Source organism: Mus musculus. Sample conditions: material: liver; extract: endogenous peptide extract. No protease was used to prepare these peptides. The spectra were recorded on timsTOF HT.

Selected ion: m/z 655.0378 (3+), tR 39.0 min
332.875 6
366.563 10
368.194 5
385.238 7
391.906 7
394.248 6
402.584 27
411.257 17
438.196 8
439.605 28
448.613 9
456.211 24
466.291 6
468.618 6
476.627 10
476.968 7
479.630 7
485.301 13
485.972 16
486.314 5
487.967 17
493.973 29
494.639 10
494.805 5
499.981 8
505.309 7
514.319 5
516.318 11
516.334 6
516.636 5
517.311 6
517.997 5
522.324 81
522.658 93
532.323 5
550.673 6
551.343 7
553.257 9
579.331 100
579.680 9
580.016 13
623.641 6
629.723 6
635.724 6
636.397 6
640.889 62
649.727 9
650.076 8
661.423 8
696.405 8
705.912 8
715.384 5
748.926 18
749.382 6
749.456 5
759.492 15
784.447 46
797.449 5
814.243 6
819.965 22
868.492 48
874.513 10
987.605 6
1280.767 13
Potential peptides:
1) GAVPAASEPPVLDVKRPFL | 99%
Precursor error: -1.2 ppm; Matched intensity: 39%; Source protein: Cytochrome b-c1 complex subunit Rieske, mitochondrial (Uqcrfs1, Q9CR68); Location: 32-50; Protein's organism: Mus musculus; Observed mass: 1962.092 Da
Ion assignments: {"579.331": "y16+++", "640.889": "y11++", "868.492": "y16++", "784.447": "y14++", "456.211": "int PAASE", "819.965": "y15++", "748.926": "y13++", "759.492": "y6", "1280.767": "y11", "485.301": "y8-H2O++", "874.513": "y7", "696.405": "y12-H2O++", "987.605": "y8", "532.323": "y4"}